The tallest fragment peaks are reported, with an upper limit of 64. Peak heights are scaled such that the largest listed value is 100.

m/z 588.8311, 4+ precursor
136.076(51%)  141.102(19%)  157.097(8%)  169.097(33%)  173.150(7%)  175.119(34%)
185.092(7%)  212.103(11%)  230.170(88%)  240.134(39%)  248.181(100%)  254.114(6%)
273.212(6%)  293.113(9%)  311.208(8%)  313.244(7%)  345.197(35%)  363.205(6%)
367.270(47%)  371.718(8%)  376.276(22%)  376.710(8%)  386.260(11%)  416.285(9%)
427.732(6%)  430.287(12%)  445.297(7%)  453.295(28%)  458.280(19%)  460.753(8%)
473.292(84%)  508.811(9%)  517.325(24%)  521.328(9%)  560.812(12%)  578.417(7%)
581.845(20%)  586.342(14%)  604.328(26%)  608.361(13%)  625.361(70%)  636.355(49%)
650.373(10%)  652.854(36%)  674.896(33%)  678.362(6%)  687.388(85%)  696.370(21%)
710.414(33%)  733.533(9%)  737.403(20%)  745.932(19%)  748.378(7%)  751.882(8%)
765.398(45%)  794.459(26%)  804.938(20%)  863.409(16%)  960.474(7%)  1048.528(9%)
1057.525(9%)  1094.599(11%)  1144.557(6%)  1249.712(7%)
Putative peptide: DK[TMT6plex]YEPAAVSEQGDK[TMT6plex]K[TMT6plex], very strong
Mods: a TMT 6/10/11-plex tag on K2, a TMT 6/10/11-plex tag on K14 and a TMT 6/10/11-plex tag on K15; Chemical formula: C95[13C]12H173N22[15N]3O33; Theoretical neutral mass: 2351.2941 Da; Precursor mass error: +0.5 ppm; Share of listed intensity explained: 58%; Protein: Sodium/potassium-transporting ATPase subunit alpha-1 (ATP1A1, P05023); Taxon: Homo sapiens; Measured neutral mass: 2351.295 Da; Residues the ladder does not order: D1-K2, G12-D13
Fragment assignments:
136.076: imm(Y)
141.102: internal PA-CO
169.097: internal PA
230.170: intact tag
240.134: internal PAA
293.113: internal YE
367.270: y2(2+)
376.276: y1
445.297: a2
453.295: y4(2+)
473.292: b2
508.811: y5-NH3(2+)
517.325: y5(2+)
521.328: internal K[TMT6plex]Y
581.845: y6(2+)
608.361: a3
625.361: y7(2+)
636.355: b3
650.373: internal K[TMT6plex]YE
674.896: y8(2+)
710.414: y9(2+)
733.533: y2
737.403: a4
745.932: y10(2+)
748.378: b4-NH3
765.398: b4
794.459: y11(2+)
1249.712: y7

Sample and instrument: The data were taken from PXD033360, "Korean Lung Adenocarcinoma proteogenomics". The origin of the sample is Homo sapiens. Conditions of this sample: material: lung tissue; clinical group: never-smoker lung adenocarcinoma without EGFR or ALK alteration; extract: tryptic peptides, high-pH reversed-phase fraction, global proteome; fraction: 1. The sample was digested using trypsin. The fragmentation method was HCD, and the measurements were made on Q Exactive.